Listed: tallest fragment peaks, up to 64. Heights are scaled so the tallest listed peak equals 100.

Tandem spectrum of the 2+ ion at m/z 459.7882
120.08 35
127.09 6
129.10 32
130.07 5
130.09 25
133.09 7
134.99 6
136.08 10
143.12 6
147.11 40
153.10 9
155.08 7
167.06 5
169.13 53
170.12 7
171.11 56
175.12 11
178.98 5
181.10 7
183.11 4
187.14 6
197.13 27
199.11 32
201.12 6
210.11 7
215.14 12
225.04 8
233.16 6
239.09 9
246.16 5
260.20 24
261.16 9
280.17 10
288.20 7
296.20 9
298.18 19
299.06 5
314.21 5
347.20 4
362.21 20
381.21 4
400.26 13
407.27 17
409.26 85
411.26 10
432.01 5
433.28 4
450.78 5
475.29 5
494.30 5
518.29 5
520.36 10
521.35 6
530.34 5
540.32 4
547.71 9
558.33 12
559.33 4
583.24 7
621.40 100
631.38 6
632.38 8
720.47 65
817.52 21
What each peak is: 147.11 is y1 +K, 260.20 is y2 +I, 407.27 is y3 +F, 621.40 is y5 +TL, 720.47 is y6 +V, 817.52 is y7 +P, 409.26 is y7++, 199.11 is b2 +TP, 298.18 is b3 +V, 129.10 is y1-H2O, 130.09 is y1-NH3, 400.26 is y7-H2O++, 181.10 is b2-H2O, 280.17 is b3-H2O, 381.21 is b4-H2O, 494.30 is b5-H2O, 171.11 is a2, 450.78 is prec-H2O++, 169.13 is internal-PV-CO, 183.11 is internal-VT-H2O, 187.14 is internal-TL-CO, 197.13 is internal-PV, 201.12 is internal-VT, 215.14 is internal-TL, 233.16 is internal-LF-CO, 261.16 is internal-LF, 296.20 is internal-VTL-H2O, 314.21 is internal-VTL, 362.21 is internal-TLF, 411.26 is internal-PVTL, 558.33 is internal-PVTLF, 120.08 is imm. F
Call: TPVTLFIK (prob. 99%)
Mods: none
Formula: C45H75N9O11
Error: +3.5 ppm
Cleavages seen: 6 of 7
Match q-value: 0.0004
Source protein: OsmC-like family protein (C7S16_6311, A0AAW9CMP1)
Protein positions: 116-123
Neutral mass: 917.562 Da

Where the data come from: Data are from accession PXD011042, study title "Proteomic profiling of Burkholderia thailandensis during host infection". The study covers Homo sapiens and Burkholderia thailandensis. The sample: extract: total lysate (input); fraction: gel band 10. The proteins were cleaved with trypsin. For these measurements the instrument was Q Exactive.